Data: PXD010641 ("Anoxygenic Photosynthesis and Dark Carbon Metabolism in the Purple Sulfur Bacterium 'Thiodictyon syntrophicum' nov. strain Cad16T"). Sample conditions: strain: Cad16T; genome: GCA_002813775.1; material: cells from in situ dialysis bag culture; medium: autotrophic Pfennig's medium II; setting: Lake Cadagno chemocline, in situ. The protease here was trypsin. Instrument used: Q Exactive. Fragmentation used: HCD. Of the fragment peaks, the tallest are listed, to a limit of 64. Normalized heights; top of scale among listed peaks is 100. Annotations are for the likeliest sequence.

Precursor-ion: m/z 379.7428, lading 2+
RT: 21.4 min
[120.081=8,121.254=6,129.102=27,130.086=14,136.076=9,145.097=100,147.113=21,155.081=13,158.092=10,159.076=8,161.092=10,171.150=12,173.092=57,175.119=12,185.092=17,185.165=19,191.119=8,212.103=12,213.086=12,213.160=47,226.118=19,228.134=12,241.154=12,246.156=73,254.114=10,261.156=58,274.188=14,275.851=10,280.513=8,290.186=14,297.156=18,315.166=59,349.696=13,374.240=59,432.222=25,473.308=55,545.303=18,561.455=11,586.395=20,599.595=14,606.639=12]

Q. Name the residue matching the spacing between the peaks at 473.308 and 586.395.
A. With a residue mass of 113.084, leucine or isoleucine (L/I) matches the gap of 113.087.

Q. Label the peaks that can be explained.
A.
y1: 147.113
y2: 261.156
y3: 374.240
y4: 473.308
y5: 586.395
b2: 173.092
y1-H2O: 129.102
y1-NH3: 130.086
b2-H2O: 155.081
a2: 145.097
internal IV-CO: 185.165
internal IV: 213.160
internal IN: 228.134

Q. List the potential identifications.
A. TAIVINK (firm)

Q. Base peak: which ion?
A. The peak at m/z 145.097 comes from a2, that is, the first 2 residues (TA), charge 1+, minus CO.

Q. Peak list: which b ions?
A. b2.

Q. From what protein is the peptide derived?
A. Tail-specific protease (THSYN_23220, A0A2K8UDK7), residues 42 to 48.